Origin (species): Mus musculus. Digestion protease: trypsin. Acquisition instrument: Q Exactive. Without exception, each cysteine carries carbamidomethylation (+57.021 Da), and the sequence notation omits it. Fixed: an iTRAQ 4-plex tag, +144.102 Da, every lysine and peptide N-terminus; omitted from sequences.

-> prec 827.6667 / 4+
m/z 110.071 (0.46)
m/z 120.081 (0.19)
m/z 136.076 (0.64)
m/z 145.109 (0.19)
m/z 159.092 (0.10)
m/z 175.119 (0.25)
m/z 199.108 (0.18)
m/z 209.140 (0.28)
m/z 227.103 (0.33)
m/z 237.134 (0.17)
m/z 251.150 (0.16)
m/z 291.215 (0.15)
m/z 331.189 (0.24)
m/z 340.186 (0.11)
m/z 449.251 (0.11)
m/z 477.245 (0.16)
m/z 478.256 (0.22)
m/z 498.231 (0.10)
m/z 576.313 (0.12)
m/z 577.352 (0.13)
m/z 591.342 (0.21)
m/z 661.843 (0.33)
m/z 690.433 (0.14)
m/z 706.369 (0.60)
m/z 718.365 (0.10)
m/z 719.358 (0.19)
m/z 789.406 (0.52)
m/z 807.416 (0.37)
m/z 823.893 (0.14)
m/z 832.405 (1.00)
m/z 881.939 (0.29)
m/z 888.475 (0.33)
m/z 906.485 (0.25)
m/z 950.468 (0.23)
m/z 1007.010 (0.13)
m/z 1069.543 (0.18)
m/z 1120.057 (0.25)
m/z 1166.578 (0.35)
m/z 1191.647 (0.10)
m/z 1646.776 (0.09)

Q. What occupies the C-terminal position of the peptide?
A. It is arginine (R).

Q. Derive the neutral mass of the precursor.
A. 3306.638 Da, i.e. (m/z − 1.00728) × 4.

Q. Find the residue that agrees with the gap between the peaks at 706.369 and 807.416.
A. The step is 101.047; threonine (T) has residue mass 101.048 and matches it.

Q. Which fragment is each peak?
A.
y1: 175.119
y6: 718.365
y11(2+): 661.843
y12(2+): 719.358
y14(2+): 832.405
y15(2+): 881.939
y16(2+): 950.468
y17(2+): 1007.010
b1: 331.189
b2: 478.256
b3: 591.342
b4: 706.369
b5: 807.416
b6: 906.485
b7: 1069.543
y14-NH3: 1646.776
y14-NH3(2+): 823.893
b5-H2O: 789.406
b6-H2O: 888.475
int(PE-CO): 199.108
int(HV-CO): 209.140
int(PE): 227.103
int(HV): 237.134
int(LH): 251.150
int(PEL): 340.186
int(PELH): 477.245
int(PEDR): 498.231
int(PELHV): 576.313
imm(H): 110.071
imm(F): 120.081
imm(Y): 136.076
imm(W): 159.092
intact tag: 145.109

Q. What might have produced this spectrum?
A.
1) WFLDTVYPELHVPEDRPGFFGMLQNR - confident